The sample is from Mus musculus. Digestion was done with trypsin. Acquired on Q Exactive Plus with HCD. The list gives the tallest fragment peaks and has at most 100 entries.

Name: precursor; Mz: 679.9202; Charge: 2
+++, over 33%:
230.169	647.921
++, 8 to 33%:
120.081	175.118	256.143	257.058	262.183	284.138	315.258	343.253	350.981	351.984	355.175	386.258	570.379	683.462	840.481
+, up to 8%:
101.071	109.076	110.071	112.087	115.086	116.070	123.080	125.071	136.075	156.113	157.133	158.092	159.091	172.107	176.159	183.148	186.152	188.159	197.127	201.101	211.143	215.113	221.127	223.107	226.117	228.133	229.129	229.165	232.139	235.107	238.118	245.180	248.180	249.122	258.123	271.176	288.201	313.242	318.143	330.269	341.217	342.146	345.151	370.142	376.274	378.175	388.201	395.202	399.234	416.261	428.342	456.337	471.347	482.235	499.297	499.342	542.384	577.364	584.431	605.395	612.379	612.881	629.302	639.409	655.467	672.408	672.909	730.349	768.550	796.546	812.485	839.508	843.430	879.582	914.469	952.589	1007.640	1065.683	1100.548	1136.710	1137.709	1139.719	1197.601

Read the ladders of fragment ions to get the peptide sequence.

The precursor at m/z 679.9202 with charge 2+ has a neutral mass of 1357.826 Da.

y ions in order from the C-terminus, measured from water plus a proton (19.018):
y1 175.118: +156.100 = R
y2 288.201: +113.083 = L/I
y3 416.261: +128.060 = Q
Intact peptide (MH+) less the final y ion: 942.57 = a gap, not read here

For the b series, read from the N-terminus and start from a proton (1.007):
b1 343.253: +342.246 = L/I with the terminal +229.16
b2 456.337: +113.084 = L/I
b3 570.379: +114.042 = N
b4 683.462: +113.083 = L/I
b5 796.546: +113.084 = L/I

Across the two ladders, b 796.546 to the complement of y 416.261: 147.03 = M(+15.99)

Result: [+229.1629]-LLNILM[+15.9949]QLR, 1357.832 Da (calculated). The mass differences alone cannot distinguish L from I.

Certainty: almost certain, 99%
Assignments: y1 175.118, y2 288.201, y3 416.261, b1 343.253, b2 456.337, b3 570.379, b4 683.462, b5 796.546, y1-NH3 158.092, y2-NH3 271.176, y3-NH3 399.234, y4-CH4SO 499.297, y5-CH4SO 612.379, y7-CH4SO 839.508, y8-CH4SO 952.589, b6-CH4SO 879.582, b7-CH4SO 1007.640, a1 315.258, a2 428.342, a3 542.384, a4 655.467, a5 768.550, prec-CH4SO++ 647.921, imm(Q) 101.071, imm(R-NH3) 112.087, tag ion 230.169